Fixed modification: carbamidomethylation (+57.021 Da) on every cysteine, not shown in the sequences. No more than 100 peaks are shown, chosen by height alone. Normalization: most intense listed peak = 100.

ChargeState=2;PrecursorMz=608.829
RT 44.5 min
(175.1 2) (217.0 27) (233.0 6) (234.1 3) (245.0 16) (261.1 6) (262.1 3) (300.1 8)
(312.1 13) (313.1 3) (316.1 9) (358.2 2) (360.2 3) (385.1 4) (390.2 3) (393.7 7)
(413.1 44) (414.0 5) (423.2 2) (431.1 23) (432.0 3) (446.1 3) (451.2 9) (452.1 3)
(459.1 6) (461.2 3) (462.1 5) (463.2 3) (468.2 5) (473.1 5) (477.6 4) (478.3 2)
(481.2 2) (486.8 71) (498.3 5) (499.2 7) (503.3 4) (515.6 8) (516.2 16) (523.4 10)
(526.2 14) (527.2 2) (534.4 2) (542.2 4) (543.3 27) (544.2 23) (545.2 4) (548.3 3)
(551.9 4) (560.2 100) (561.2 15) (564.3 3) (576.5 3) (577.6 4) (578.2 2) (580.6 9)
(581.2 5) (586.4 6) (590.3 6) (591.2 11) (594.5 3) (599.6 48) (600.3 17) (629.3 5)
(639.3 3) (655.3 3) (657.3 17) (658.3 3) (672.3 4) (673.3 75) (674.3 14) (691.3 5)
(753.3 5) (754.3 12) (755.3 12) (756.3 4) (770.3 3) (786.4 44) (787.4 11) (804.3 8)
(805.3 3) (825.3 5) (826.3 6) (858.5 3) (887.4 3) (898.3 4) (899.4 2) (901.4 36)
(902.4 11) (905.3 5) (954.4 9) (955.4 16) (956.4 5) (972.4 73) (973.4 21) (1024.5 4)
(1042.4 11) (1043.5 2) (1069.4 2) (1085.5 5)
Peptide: MLADLLFTHR, firm, 99%
Calculated mass: 1215.6434 Da | Matched intensity: 74% | Bond coverage: 9 of 9 | Residues the ladder does not order: none
Identified fragments:
560.2,y4
673.3,y5
972.4,y8
486.8,y8²⁺
599.6,parent-H2O²⁺
413.1,y3
786.4,y6
901.4,y7
543.3,y9²⁺
217.0,a2
431.1,b4
973.4,y8 M+1
657.3,b6
245.0,b2
516.2,a5
955.4,y8-NH3
561.2,y4 M+1
674.3,y5 M+1
526.2,b5-H2O
312.1,y2
1042.4,b9
787.4,y6 M+1
902.4,y7 M+1
316.1,b3
954.4,y8-H2O
451.2,y7²⁺
804.3,b7
414.0,y3 M+1
905.3,b8
1085.5,y9
956.4,y8-NH3 M+1
629.3,a6
542.2,y4-H2O
1024.5,b9-H2O
432.0,b4 M+1
887.4,b8-H2O
655.3,y5-H2O
658.3,b6 M+1
805.3,b7 M+1
639.3,b6-H2O
1043.5,b9 M+1
175.1,y1
527.2,b5-H2O M+1

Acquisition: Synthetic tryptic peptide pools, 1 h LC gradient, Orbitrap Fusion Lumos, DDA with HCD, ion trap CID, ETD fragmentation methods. The peptide ions were fragmented by CID. Fragment m/z values are accurate only to about 0.5. These are synthetic peptides, not a digest.